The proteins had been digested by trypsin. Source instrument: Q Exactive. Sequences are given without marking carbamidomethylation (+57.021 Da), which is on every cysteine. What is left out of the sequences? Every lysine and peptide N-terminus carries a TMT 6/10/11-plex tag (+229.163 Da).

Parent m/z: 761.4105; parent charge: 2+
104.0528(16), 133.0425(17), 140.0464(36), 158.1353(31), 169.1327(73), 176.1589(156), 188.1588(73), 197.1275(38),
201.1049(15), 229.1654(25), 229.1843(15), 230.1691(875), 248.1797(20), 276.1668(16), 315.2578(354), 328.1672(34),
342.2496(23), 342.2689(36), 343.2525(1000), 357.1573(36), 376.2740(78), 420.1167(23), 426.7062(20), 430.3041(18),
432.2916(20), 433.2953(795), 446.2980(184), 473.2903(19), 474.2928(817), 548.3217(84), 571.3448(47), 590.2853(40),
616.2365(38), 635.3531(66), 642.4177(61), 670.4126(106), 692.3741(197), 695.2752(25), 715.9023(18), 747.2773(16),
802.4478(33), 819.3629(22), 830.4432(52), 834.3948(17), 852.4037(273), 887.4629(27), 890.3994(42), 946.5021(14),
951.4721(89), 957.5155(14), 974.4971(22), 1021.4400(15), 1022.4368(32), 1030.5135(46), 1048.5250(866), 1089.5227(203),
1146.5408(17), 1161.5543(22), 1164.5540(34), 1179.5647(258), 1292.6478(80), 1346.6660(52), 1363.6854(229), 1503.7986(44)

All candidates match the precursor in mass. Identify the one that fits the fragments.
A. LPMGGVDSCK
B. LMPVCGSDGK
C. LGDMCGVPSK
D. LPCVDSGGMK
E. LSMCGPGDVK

B fits best.

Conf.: 99%
Peak identities:
  104.0528 M immonium
  133.0425 C(cam) immonium
  169.1327 PV-CO internal
  197.1275 PV internal
  230.1691 whole tag
  315.2578 a1
  328.1672 MPV internal
  343.2525 b1
  357.1573 PVC internal
  376.2740 y1
  420.1167 CGSD internal
  426.7062 y6^2
  433.2953 y2
  446.2980 a2
  474.2928 b2
  548.3217 y3
  571.3448 b3
  590.2853 y9^2
  616.2365 PVCGSD internal
  635.3531 y4
  642.4177 a4
  670.4126 b4
  692.3741 y5
  802.4478 a5
  830.4432 b5
  834.3948 y6-H2O
  852.4037 y6
  887.4629 b6
  946.5021 a7
  951.4721 y7
  974.4971 b7
  1030.5135 y8-H2O
  1048.5250 y8
  1089.5227 b8
  1146.5408 b9
  1161.5543 y9-H2O
  1179.5647 y9